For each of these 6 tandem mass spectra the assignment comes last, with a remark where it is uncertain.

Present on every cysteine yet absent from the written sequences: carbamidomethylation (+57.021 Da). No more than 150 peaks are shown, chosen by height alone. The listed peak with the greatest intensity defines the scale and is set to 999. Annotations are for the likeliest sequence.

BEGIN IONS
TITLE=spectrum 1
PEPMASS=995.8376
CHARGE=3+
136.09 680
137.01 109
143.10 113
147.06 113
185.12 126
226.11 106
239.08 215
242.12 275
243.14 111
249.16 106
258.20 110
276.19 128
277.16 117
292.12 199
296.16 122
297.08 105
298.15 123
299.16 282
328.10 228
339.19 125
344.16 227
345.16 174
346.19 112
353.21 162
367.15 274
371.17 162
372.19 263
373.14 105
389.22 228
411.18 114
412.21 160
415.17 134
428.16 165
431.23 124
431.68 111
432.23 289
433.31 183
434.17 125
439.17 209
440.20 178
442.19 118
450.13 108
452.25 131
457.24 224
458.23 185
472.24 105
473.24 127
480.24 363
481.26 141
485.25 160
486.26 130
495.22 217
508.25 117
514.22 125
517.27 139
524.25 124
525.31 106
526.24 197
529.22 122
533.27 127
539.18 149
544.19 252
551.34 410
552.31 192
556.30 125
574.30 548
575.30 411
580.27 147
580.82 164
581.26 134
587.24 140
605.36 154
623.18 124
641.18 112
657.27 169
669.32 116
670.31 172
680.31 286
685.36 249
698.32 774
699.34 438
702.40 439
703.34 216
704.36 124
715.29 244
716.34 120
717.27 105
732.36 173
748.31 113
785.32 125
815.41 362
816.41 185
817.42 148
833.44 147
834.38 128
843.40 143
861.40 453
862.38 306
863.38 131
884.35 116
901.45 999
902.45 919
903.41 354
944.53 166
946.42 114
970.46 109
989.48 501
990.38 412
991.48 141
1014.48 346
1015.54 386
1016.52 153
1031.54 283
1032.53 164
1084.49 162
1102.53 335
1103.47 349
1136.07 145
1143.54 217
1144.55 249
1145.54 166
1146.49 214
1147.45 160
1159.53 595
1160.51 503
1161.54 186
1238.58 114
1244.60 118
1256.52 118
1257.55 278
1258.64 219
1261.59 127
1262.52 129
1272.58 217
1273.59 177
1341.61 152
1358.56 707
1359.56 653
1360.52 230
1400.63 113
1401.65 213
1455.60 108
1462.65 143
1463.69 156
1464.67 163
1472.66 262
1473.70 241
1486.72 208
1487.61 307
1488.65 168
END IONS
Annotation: y1 147.06, y3 389.22, y4 517.27, y5 574.30, y6 702.40, y7 815.41, y8 944.53, y9 1031.54, y10 1146.49, y11 1261.59, y12 1358.56, y13 1472.66, y20²⁺ 1144.55, b2 239.08, b3 296.16, b4 367.15, b5 480.24, b6 551.34, b7 698.32, b8 861.40, b8²⁺ 431.23, b9 989.48, b9²⁺ 495.22, b10 1102.53, b11 1159.53, b11²⁺ 580.27, b12 1272.58, b13 1400.63, y3-H2O 371.17, y3-NH3 372.19, y5-H2O 556.30, y6-NH3 685.36, y9-NH3 1014.48, y12-NH3 1341.61, b6-H2O 533.27, b8-H2O 843.40, b10-H2O 1084.49, a5 452.25, a8 833.44, y2 or b6²⁺ 276.19, imm Y 136.09, b5 iso1 481.26, b6 iso1 552.31, b7 iso1 699.34, y6 iso1 703.34, y7 iso1 816.41, b8 iso1 862.38, y9 iso1 1032.53, y10 iso1 1147.45, b11 iso1 1160.51, b12 iso1 1273.59, y12 iso1 1359.56, y13 iso1 1473.70
Best hit: THGAIAFYQLGLQINPDDSEIQGQLEK, 99%
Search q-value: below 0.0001
Taxon: Trichodesmium erythraeum

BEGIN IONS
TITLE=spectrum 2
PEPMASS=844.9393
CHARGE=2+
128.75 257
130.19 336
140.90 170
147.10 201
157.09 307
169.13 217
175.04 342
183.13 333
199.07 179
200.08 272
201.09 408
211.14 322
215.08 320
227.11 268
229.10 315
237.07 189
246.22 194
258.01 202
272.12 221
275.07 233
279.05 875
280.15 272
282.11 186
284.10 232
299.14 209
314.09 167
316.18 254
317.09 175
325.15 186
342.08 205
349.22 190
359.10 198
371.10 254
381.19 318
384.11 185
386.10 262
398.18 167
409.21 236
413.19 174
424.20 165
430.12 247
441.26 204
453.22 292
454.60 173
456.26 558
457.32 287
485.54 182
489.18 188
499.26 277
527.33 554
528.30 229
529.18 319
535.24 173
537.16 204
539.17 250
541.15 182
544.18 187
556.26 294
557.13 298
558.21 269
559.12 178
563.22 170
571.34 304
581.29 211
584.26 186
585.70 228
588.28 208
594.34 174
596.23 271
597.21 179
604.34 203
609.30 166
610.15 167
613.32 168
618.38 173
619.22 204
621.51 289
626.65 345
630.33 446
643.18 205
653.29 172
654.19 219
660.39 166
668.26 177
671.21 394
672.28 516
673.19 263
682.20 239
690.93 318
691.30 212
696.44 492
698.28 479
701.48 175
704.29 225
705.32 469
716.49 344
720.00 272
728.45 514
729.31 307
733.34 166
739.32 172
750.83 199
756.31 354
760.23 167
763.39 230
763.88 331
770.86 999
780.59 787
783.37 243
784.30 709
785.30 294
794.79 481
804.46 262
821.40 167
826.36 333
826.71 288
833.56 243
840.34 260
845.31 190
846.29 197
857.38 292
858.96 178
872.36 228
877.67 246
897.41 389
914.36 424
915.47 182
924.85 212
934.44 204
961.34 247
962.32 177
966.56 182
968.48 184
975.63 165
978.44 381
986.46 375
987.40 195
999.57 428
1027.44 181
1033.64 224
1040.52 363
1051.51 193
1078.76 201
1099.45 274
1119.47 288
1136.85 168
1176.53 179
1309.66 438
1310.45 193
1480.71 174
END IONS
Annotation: y1 147.10, y5 630.33, y7 857.38, y8 986.46, y9 1099.45, y11 1309.66, b2 279.05, y4-NH3 499.26, y5-NH3 613.32, y8 iso1 987.40
Best hit: MM(+15.99)TPILEQVNQQIK, 55%; or M(+15.99)MTPILEQVNQQIK, 35%
The doubt is over which residue is modified.
Taxon: Trichodesmium erythraeum

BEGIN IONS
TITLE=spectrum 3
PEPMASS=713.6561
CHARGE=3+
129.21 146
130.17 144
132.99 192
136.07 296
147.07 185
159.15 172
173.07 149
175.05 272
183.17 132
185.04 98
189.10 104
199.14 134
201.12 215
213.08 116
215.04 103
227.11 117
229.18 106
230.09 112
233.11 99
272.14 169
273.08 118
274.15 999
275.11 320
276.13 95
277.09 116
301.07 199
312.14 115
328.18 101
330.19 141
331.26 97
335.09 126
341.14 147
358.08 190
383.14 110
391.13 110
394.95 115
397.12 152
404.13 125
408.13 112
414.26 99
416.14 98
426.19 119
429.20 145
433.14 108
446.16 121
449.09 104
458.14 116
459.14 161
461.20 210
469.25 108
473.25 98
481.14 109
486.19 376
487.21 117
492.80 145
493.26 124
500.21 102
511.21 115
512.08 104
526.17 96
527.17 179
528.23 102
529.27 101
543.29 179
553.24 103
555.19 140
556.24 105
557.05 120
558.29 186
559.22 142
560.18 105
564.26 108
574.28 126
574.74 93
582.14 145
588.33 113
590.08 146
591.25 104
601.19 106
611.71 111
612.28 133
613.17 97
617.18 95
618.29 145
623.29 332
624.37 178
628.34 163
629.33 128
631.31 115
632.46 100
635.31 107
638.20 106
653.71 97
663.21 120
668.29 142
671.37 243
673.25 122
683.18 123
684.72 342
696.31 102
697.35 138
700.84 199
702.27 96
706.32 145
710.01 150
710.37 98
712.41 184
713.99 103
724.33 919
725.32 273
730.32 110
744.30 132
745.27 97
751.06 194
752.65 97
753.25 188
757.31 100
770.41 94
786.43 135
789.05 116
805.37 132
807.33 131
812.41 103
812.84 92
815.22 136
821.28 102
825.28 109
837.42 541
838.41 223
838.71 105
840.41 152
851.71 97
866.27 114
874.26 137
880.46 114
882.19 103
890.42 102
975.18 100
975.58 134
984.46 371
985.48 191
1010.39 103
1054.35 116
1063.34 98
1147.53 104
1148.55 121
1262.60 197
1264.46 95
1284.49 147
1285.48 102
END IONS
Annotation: y2 274.15, y4 486.19, y5 623.29, y6 724.33, y7 837.42, y8 984.46, y8²⁺ 492.80, y9 1147.53, y9²⁺ 574.28, y10 1262.60, y11²⁺ 696.31, y16³⁺ 684.72, b3 335.09, b4 449.09, y4-NH3 469.25, y6-H2O 706.32, b5-H2O 617.18, a2 147.07, y1 or b2 175.05, imm Y 136.07, imm W 159.15, y4 iso1 487.21, y5 iso1 624.37, y6 iso1 725.32, y7 iso1 838.41, y8 iso1 985.48
Best hit: SSCNWLEDYFITHPDVR, 99%
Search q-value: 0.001
Taxon: Trichodesmium erythraeum

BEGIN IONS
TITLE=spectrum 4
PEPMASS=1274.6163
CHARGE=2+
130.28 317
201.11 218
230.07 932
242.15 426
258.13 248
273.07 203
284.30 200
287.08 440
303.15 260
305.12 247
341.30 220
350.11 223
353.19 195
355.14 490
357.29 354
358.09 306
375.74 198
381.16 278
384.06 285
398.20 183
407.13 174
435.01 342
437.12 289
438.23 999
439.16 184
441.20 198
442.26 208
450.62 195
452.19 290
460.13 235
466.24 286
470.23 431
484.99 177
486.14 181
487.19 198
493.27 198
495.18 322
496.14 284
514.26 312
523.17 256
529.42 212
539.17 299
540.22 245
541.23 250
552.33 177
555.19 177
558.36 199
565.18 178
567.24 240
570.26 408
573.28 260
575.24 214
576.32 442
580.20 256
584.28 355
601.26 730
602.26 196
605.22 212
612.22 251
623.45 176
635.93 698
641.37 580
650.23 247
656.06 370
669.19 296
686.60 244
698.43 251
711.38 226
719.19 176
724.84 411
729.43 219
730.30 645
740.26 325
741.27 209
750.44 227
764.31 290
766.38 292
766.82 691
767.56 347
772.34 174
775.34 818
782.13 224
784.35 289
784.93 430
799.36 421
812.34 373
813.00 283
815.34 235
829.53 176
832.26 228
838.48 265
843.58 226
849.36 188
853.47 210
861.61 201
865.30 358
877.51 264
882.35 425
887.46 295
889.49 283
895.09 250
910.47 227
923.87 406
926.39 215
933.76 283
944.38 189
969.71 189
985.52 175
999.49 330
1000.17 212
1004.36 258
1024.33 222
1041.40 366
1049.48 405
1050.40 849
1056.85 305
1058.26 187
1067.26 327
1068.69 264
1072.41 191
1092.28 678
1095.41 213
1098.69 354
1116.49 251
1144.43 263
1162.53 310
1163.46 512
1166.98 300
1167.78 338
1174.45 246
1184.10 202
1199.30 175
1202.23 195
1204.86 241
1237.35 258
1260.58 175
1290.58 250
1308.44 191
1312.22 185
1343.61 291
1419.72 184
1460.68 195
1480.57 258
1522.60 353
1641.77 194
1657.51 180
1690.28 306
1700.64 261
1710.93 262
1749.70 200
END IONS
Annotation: y3 381.16, y4 438.23, y5 601.26, y6 730.30, y7 829.53, y9 1049.48, y10 1162.53, y12 1290.58, y13 1419.72, y16 1749.70, b2 230.07, b3 287.08, b5 487.19, b6 558.36, b8 799.36, y2-NH3 201.11, b5-NH3 470.23, b6-NH3 541.23, b7-NH3 669.19, b9-H2O 882.35, y4 iso1 439.16, y5 iso1 602.26
Best hit: NDGVTAQITQTEGAIGYVEYGYAK, 90%
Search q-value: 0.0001
Taxon: Trichodesmium erythraeum

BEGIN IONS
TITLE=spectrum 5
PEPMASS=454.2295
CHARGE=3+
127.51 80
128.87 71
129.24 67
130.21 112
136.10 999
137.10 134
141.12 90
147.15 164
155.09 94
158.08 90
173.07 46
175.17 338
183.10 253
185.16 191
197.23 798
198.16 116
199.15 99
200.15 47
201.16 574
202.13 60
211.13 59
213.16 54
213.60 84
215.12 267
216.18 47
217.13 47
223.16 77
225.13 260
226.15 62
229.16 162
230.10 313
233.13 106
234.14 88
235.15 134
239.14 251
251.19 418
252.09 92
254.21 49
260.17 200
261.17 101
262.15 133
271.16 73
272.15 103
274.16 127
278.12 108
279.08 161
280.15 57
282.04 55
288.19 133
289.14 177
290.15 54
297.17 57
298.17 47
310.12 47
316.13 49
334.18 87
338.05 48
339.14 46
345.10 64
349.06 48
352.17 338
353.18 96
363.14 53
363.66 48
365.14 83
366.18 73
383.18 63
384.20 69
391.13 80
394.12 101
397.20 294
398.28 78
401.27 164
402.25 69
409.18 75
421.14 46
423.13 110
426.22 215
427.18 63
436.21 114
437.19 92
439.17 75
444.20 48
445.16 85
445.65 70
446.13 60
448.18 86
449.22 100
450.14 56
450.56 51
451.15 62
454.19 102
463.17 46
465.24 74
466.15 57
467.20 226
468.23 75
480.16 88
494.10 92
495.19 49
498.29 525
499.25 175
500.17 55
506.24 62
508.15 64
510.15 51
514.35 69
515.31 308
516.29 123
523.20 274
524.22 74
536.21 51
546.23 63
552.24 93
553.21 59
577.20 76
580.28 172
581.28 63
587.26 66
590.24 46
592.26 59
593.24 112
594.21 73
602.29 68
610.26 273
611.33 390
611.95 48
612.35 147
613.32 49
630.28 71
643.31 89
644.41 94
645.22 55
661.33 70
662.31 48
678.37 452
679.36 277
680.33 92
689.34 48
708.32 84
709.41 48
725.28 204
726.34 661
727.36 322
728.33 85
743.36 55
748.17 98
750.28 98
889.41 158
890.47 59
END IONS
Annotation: y1 147.15, y2 260.17, y3 397.20, y4 498.29, y5 611.33, y6 726.34, y7 889.41, y7²⁺ 445.16, b7 750.28, a2 215.12, a3 272.15, imm Y 136.10, y3 iso1 398.28, y4 iso1 499.25, y6 iso1 727.36, y7 iso1 890.47
Best hit: ELGGDYDITHIK, 99%
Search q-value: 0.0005
Taxon: Trichodesmium erythraeum

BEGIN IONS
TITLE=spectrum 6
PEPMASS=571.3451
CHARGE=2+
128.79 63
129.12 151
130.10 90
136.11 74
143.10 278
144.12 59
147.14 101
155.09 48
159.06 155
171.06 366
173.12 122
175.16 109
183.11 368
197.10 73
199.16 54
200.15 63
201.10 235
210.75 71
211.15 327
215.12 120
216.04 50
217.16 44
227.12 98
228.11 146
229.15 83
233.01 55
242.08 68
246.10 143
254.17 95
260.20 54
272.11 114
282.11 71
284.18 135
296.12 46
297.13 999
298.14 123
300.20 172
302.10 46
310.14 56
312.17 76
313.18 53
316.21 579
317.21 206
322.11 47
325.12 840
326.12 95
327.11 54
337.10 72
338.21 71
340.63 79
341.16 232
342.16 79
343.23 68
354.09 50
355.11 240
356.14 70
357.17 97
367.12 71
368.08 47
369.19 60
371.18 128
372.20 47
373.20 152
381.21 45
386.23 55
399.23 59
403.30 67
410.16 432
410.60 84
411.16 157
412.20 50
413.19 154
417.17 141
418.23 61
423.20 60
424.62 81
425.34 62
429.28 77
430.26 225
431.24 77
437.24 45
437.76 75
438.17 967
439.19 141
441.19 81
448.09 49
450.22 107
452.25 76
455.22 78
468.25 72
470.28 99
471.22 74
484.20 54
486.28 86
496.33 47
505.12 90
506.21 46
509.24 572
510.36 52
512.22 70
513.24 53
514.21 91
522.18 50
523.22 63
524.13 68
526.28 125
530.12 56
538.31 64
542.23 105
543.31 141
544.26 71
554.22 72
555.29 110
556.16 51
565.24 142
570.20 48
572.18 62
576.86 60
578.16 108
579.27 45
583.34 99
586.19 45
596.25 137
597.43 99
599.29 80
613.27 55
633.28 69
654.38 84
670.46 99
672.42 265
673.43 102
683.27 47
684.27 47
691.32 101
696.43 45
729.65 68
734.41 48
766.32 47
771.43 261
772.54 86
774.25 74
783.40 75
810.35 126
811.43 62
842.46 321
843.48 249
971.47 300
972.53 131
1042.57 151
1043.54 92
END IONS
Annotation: y1 147.14, y2 260.20, y3 317.21, y4 430.26, y5 543.31, y6 672.42, y7 771.43, y8 842.46, y9 971.47, y9²⁺ 486.28, y10 1042.57, b2 171.06, b4 371.18, b5 470.28, b6 599.29, y5-NH3 526.28, y6-H2O 654.38, b3-H2O 282.11, b5-H2O 452.25, a2 143.10, a3 272.11, b3 or y3-NH3 300.20, y4 iso1 431.24, y6 iso1 673.43, y7 iso1 772.54, y9 iso1 972.53, y10 iso1 1043.54
Best hit: VAEAVELLGLK, 99%
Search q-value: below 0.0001
Taxon: Trichodesmium erythraeum

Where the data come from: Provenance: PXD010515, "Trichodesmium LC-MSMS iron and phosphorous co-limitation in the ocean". The sample is from Trichodesmium erythraeum IMS101. Recorded for this sample: strain: IMS101. Proteins were subjected to digestion with trypsin. MS/MS acquired on Orbitrap Fusion. Fragments were measured at unit resolution, so match them within 0.5 m/z.